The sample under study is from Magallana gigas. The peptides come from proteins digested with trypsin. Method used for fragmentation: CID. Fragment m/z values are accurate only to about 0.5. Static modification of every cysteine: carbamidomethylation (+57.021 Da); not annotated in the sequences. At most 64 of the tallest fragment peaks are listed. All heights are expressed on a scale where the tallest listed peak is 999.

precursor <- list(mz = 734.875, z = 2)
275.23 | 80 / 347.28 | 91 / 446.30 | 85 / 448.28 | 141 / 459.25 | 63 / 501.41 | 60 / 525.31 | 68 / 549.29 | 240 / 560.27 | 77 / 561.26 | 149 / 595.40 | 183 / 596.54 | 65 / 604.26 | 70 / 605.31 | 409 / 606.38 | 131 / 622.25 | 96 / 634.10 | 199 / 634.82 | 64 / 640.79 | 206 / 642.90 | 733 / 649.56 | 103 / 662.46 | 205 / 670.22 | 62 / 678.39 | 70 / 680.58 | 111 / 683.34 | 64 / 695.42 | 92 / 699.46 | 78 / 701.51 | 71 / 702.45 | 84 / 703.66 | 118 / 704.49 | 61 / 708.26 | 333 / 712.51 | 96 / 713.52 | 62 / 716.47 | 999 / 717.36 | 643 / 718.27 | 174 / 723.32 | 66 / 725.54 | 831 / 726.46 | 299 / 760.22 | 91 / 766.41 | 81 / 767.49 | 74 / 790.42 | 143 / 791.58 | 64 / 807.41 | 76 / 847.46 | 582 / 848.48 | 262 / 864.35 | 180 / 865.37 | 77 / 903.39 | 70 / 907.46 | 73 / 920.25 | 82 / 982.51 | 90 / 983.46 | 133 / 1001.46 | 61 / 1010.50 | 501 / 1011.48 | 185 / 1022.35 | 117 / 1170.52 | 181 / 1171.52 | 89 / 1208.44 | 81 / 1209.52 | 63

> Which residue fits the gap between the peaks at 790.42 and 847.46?
The gap amounts to 57.04; the matching residue is glycine (G) at residue mass 57.02.

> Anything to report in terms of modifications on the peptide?
Modifications to report: none.

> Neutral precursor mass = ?
Result 1467.735 Da; calc: (m/z − 1.00728) × 2.

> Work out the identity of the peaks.
347.28 -> y3 +SIK, 448.28 -> y4 +T, 549.29 -> y5 +T, 662.46 -> y6 +L, 790.42 -> y7 +Q, 847.46 -> y8 +G, 1010.50 -> y9 +Y, 1170.52 -> y10 +C, 642.90 -> y11 2+ +N, 678.39 -> y12 2+ +A, 459.25 -> b4, 622.25 -> b5 +Y, 807.41 -> b7 +GQ, 920.25 -> b8 +L, 1209.52 -> b11 +TTS, 604.26 -> b5-H2O, 903.39 -> b8-NH3, 725.54 -> prec-H2O 2+, 791.58 -> y7 13C, 848.48 -> y8 13C, 1011.48 -> y9 13C, 1171.52 -> y10 13C

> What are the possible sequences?
LANCYGQLTTSIK
Conf.: 99%